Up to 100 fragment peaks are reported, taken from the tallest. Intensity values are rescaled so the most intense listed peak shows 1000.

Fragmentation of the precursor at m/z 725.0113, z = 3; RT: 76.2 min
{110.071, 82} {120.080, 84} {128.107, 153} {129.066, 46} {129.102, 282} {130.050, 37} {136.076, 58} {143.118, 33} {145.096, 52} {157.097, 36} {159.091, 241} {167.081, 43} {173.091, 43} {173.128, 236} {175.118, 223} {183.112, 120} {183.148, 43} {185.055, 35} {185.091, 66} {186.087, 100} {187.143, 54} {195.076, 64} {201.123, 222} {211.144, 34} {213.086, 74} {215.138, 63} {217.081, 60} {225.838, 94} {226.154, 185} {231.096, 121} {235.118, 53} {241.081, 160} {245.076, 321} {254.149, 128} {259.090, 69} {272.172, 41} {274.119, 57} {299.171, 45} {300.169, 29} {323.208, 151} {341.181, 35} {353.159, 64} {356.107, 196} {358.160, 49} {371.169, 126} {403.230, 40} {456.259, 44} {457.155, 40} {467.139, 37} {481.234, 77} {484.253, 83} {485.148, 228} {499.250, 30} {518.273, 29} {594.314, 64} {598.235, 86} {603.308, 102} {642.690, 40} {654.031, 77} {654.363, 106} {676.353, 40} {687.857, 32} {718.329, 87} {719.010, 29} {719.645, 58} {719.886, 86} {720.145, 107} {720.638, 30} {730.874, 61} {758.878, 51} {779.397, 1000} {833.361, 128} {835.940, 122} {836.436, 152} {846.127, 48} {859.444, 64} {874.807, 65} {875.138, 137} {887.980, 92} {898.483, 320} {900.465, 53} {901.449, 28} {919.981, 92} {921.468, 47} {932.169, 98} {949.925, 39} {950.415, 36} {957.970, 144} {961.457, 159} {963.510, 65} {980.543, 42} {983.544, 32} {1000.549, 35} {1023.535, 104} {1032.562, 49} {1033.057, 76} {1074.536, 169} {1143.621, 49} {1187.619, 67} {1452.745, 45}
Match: EEDELPSWIIKDDAEVER
Match confidence: firm
Modifications: none; Elemental formula: C94H145N23O36; Bonds covered: 13 of 17; Precursor neutral mass: 2172.012 Da; Order not shown by the fragments: S7-W8, A14-E15, V16-E17
Peak annotations: 159.091 -> imm W, 175.118 -> y1, 231.096 -> a2, 241.081 -> b2-18, 259.090 -> b2, 353.159 -> internal PSW-18, 356.107 -> b3-18, 358.160 -> internal DEL, 371.169 -> internal PSW, 403.230 -> y3, 481.234 -> y8^2+, 484.253 -> internal LPSW, 485.148 -> b4-18, 594.314 -> y10^2+, 598.235 -> b5-18, 603.308 -> y5, 718.329 -> y6, 719.010 -> p-18^3+, 730.874 -> y12^2+, 779.397 -> y13^2+, 833.361 -> y7, 835.940 -> y14^2+, 836.436 -> y14^2+ isotope, 900.465 -> y15^2+, 957.970 -> y16^2+, 961.457 -> y8, 1074.536 -> y9, 1187.619 -> y10

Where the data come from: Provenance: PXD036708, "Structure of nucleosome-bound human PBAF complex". Sample from Homo sapiens. Recorded for this sample: strain: Expi293F; material: purified recombinant PBAF complex bound to acetylated nucleosome; treatment: DSS cross-linking with ADP-BeF3. Proteolysis: trypsin. The measurements used Q Exactive as the mass spectrometer and HCD for fragmentation.